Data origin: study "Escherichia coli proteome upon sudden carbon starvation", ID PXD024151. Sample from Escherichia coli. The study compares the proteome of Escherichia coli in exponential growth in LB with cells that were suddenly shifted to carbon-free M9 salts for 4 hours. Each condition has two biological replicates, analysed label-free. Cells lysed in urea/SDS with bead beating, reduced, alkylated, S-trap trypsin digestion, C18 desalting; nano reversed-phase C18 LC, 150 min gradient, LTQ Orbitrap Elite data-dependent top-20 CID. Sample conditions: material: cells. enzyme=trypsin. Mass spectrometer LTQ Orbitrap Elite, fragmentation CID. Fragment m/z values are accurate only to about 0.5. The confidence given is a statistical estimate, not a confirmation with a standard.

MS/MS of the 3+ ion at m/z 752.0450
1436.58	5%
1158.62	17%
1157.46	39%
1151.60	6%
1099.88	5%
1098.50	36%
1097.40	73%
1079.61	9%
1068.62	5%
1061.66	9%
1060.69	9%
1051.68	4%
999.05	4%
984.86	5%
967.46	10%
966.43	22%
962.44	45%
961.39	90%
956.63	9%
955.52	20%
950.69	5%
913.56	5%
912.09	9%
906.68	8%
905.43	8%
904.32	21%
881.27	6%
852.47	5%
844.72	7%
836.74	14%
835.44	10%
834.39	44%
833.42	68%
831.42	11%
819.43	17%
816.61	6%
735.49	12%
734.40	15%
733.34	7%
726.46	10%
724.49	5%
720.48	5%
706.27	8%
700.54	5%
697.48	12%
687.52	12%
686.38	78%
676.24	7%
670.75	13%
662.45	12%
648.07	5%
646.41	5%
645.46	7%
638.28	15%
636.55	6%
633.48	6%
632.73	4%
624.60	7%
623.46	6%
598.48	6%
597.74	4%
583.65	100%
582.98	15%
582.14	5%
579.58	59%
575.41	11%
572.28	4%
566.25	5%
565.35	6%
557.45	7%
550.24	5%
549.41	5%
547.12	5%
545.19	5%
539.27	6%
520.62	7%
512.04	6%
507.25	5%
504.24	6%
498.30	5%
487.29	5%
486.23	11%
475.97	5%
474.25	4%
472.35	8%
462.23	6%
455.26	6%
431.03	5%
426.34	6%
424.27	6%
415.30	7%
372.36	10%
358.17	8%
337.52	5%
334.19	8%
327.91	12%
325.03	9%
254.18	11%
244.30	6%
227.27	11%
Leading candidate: LDEHQPVFMPVGAFCPPLEK (confidence 0.99)
Mods: none | Chemical formula: C104H156N24O28S2 | Share of listed intensity explained: 53% | Bond coverage: 12 of 19 | Order not fixed by the main ion series: L1-E3, H4-Q5, P6-V7, P17-K20
Peak assignments:
ion	m/z
y4	486.23
y6	686.38
y7	833.42
y8	904.32
y9	961.39
y10	1060.69
y11	1157.46
y11++	579.58
y15++	816.61
b3	358.17
b7	819.43
b8	966.43
b9	1097.40
b10++	597.74
b15++	836.74
y5-H2O	565.35
b11-H2O++	638.28
y6 M+1	687.52
y7 M+1	834.39
y8 M+1	905.43
y9 M+1	962.44
b8 M+1	967.46
b9 M+1	1098.50
y11 M+1	1158.62